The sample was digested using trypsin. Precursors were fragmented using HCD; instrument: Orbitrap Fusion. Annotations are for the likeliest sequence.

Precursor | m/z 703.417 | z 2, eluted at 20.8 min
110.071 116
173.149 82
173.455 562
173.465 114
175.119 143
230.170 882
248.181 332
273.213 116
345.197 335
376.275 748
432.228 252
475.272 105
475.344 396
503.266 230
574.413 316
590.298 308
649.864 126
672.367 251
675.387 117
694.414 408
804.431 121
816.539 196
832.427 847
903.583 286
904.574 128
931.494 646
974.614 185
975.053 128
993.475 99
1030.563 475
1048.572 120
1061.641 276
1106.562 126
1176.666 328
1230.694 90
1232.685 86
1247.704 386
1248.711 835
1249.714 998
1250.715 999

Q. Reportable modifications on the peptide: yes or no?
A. Yes. Mods: a TMT 6/10/11-plex tag on the N-terminus and a TMT 6/10/11-plex tag on K9.

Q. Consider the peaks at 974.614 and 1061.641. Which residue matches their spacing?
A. Gap 87.027: serine (S), residue mass 87.032.

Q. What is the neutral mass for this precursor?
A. 1404.819 Da, i.e. (m/z − 1.00728) × 2.

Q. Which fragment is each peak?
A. cleaved tag 230.170, b1+ 345.197, y1+ 376.275, b2+ 432.228, a3+ 475.272, y2+ 475.344, b3+ 503.266, y3+ 574.413, b4+ 590.298, p-H2O++ 694.414, a6+ 804.431, y5+ 816.539, b6+ 832.427, b7+ 931.494, y7+ 974.614, b8+ 1030.563, y8+ 1061.641

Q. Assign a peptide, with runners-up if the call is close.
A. (+229.16)-DSASLEVVK(+229.16)
Posterior probability: 99%